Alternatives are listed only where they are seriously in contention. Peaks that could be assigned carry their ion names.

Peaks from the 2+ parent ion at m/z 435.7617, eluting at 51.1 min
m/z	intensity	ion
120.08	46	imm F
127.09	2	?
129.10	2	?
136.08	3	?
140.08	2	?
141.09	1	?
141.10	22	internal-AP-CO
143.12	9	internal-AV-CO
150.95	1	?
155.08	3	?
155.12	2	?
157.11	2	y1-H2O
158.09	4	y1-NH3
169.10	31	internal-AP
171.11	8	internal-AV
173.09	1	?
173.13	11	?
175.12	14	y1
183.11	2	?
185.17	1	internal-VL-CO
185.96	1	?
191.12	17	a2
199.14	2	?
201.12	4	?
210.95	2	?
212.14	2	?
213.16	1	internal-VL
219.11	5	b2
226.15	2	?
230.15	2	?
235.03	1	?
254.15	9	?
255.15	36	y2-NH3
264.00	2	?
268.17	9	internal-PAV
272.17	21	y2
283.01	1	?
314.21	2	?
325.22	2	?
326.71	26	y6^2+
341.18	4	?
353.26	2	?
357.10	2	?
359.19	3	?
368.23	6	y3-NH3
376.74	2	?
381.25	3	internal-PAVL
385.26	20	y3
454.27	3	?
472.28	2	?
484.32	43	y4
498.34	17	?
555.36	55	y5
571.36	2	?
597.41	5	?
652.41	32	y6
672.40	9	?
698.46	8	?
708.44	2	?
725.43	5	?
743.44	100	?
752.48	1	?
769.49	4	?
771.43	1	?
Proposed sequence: FAPAVLPR
Estimated confidence: very strong, 99%
Modifications: none; Calculated monoisotopic mass: 869.5123 Da; Explained intensity: 64%; Backbone bonds with an ion: 6 of 7; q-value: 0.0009; Protein match: Uncharacterized protein (PTSG_07832, F2UGG5); Protein positions: 249-256; Precursor neutral mass: 869.509 Da; Residues the ladder does not order: F1-A2

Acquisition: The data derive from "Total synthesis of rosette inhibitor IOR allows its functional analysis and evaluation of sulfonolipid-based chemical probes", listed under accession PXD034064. The study examines the function and protein binding partners of the bacterial sulfonolipid IOR-1A, an inhibitor of rosette formation in the choanoflagellate Salpingoeca rosetta. Synthetic photoaffinity IOR probes were applied to live cells or lysates of S. rosetta and of the bacteria Algoriphagus machipongonensis and Echinicola pacifica. After UV crosslinking, probe-bound proteins were enriched and identified by chemical proteomics. The sample was digested using trypsin.